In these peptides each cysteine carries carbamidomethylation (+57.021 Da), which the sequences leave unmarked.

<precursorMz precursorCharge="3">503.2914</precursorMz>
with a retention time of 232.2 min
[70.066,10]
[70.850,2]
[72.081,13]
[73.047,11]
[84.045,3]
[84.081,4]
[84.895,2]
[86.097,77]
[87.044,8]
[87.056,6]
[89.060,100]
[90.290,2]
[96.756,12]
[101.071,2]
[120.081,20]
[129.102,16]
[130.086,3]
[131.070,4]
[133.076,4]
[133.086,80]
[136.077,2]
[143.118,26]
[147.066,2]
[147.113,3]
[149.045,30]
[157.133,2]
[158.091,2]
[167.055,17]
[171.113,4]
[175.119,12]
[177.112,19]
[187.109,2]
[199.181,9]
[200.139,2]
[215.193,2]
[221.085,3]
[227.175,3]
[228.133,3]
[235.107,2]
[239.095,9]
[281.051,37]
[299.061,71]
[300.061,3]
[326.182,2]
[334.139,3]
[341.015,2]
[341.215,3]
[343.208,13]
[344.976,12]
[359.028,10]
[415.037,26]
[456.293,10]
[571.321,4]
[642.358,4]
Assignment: LINIINNAADIPAR, probability 99%
Modified residues: none
Calculated monoisotopic mass: 1506.8518 Da
Mass error: +0.4 ppm
Explained intensity: 21%
Bonds covered: 7 of 13
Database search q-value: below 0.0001
Protein match: Hydroxymethylglutaryl-CoA synthase (TRIADDRAFT_27878, B3S1Q3)
Measured neutral mass: 1506.852 Da
Order taken from the database: I4-A8, P12-A13
Peak identities:
70.066 immonium P
86.097 immonium L/I
87.056 immonium N
158.091 y1-NH3
175.119 y1
199.181 a2
227.175 b2
326.182 y3-NH3
341.215 b3
343.208 y3
456.293 y4
571.321 y5
642.358 y6

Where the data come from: The sample was sourced from Trichoplax sp. H2. Sample conditions: material: whole animals. Peptides were generated by digestion with trypsin. Precursors were fragmented using HCD; instrument: Q Exactive.